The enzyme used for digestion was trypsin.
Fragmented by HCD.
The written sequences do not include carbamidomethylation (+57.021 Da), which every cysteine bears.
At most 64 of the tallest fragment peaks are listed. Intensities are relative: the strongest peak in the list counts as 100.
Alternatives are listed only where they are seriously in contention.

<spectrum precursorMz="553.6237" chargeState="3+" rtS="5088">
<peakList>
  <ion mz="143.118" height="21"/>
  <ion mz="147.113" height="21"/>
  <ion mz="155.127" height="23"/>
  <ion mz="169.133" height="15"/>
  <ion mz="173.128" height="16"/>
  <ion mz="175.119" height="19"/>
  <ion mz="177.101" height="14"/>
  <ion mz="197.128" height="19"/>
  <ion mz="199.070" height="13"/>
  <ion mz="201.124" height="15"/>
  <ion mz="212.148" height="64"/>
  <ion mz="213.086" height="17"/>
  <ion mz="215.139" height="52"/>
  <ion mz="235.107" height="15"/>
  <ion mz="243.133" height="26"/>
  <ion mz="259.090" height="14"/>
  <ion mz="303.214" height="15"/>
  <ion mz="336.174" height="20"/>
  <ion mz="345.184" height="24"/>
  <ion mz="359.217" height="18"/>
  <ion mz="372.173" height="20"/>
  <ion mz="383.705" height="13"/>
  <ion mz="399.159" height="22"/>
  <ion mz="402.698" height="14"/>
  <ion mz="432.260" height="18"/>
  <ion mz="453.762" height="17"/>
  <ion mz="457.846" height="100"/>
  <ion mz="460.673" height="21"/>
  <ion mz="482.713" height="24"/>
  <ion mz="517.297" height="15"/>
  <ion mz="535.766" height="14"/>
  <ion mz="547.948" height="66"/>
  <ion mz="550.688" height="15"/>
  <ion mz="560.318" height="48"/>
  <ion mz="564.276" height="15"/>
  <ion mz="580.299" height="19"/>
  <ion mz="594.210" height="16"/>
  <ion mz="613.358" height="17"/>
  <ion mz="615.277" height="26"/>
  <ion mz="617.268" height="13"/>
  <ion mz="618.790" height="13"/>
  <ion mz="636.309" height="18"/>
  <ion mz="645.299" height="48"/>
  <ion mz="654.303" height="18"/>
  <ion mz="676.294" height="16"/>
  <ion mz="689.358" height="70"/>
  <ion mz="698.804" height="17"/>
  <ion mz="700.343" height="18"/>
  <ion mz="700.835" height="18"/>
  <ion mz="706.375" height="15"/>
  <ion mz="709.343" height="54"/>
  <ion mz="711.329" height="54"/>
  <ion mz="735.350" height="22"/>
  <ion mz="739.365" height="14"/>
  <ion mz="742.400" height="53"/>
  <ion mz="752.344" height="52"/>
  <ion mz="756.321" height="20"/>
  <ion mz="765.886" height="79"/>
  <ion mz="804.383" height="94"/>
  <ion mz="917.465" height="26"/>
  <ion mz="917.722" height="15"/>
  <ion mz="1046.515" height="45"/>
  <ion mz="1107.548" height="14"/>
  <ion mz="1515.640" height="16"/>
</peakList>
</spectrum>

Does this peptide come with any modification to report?
Yes, it carries deamidation on Q11.

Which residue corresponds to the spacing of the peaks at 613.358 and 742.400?
A difference of 129.042 is observed; it matches glutamate (E), residue mass 129.043.

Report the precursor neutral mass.
1657.849 Da; that is (m/z − 1.00728) times 3.

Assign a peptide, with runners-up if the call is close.
1) KLEELELDEQQ(+0.98)RK (probable, 90%)
2) KLEELELDEQ(+0.98)QRK (outside chance, 10%)
Positional isomers that this scan does not fully resolve.

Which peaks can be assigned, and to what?
ion	m/z
y6+	804.38
y12++	765.89
y5+	689.36
p-NH3+++	547.95
y11++	709.34
b6+	742.40
int. LE-CO	215.14
y4+	560.32
y8+	1046.52
int. LE	243.13
y7+	917.47
y5++	345.18
y1+	147.11
y5-H2O++	336.17
y9++	580.30
y10-NH3++	636.31
y11-H2O++	700.34
y3+	432.26
y11-NH3++	700.84
b5+	613.36
y2+	303.21
y6++	402.70
int. EE	259.09

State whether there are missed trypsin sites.
The missed-cleavage count is 2, with no cut after K1 and R12.

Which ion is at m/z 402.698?
The ion y6++ accounts for m/z 402.698: the last 6 residues (DEQQRK), charge 2+.

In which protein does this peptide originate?
Dual specificity mitogen-activated protein kinase kinase 1 (MAP2K1, Q02750), residues 36 to 48.